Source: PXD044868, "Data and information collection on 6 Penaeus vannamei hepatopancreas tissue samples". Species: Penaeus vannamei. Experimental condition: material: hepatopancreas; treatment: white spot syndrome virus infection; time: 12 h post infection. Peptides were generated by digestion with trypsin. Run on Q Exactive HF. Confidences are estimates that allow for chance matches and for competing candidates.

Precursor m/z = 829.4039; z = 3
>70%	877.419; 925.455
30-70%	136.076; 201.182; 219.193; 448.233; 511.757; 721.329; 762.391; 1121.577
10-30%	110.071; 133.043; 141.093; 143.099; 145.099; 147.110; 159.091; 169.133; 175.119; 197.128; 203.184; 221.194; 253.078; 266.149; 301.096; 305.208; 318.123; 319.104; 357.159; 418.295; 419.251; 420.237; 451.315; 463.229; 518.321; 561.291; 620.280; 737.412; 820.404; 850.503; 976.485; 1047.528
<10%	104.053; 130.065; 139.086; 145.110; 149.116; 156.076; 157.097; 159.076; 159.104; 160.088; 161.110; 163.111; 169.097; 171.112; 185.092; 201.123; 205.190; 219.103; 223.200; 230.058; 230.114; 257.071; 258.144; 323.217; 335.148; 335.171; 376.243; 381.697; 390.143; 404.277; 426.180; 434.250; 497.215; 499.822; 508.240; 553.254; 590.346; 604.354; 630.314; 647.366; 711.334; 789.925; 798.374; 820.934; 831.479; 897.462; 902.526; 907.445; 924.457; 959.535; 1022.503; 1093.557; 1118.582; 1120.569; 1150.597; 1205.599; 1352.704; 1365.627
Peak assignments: 175.119 y1, 335.148 y2, 448.233 y3, 620.280 y5, 721.329 y6, 820.404 y7, 877.419 y8, 976.485 y9, 1047.528 y10, 1205.599 y12, 1365.627 y13, 419.251 b1, 518.321 b2, 647.366 b3, 762.391 b4, 925.455 b5, 1022.503 b6, 1121.577 b7, 318.123 y2-NH3, 907.445 b5-H2O, 897.462 a5, 157.097 int(VG), 159.076 int(SA), 169.133 int(PV-CO), 171.112 int(AV), 197.128 int(PV), 201.123 int(VT), 230.114 int(SAA), 258.144 int(GVT), 301.096 int(C[+57.0215]SA-H2O), 319.104 int(C[+57.0215]SA), 357.159 int(PVC[+57.0215]), 390.143 int(C[+57.0215]SAA), 133.043 Imm-C(cam), 136.076 Imm-Y
Proposed peptides:
* [+304.2054]-NVEDYPVC[+57.0215]SAAVGVTGDIC[+57.0215]R: 0.99
Modified residues: an iTRAQ 8-plex tag on the N-terminus, carbamidomethylation on C8 and carbamidomethylation on C19
Residues whose order the peaks leave open: S9-A10, G16-D17